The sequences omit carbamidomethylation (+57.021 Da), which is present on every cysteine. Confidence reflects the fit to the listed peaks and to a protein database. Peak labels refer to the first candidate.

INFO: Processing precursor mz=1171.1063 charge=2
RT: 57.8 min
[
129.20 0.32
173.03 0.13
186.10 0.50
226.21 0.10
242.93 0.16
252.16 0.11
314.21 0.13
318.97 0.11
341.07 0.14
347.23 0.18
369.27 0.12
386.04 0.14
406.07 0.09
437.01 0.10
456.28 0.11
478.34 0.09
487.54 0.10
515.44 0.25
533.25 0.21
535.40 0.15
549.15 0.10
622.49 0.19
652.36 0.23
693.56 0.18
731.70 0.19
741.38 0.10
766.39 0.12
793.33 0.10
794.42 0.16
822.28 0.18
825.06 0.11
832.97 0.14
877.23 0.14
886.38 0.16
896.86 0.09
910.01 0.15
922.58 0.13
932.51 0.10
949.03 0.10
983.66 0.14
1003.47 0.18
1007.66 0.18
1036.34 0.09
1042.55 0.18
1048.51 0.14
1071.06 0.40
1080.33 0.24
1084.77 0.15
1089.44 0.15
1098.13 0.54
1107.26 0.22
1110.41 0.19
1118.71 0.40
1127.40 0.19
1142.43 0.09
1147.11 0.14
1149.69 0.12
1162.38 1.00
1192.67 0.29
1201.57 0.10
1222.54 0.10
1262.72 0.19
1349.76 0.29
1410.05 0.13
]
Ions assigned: prec-H2O^2+ 1162.38, b21^2+ 1098.13, y20^2+ 1071.06, y21-H2O^2+ 1118.71, y1-H2O 129.20, b11 1192.67, y13 1349.76, b5-H2O 515.44, b5 533.25, y6 622.49, y12 1262.72, y19^2+ 1042.55, b6 693.56, b7 822.28, y3 347.23, a7 794.42, y5 535.40, b4 386.04, a2 173.03, y9 922.58, y11 1149.69, b4-NH3 369.27, y8 766.39, y16^2+ 825.06, y4 478.34, y10 1036.34
Sequences that fit:
1) SLGKFCEGLSILNRGSSGMTVK (almost certain, 99%)
Mods: only the fixed ones
Calculated mass: 2340.1930 Da
Precursor error: +2.2 ppm
Bond coverage: 17 of 21
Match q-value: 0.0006
Residues the ladder does not order: S1-L2, G8-L9, G15-S16, T20-V21

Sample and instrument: Taxon: Sus scrofa domesticus. Recorded for this sample: strain: Duroc; material: seminal plasma extracellular vesicles; method: nano-LC C18, Orbitrap Fusion Lumos, positive mode, data-dependent acquisition. Protease for the digest: trypsin. Fragmentation was done with HCD. Fragment m/z values are accurate only to about 0.5.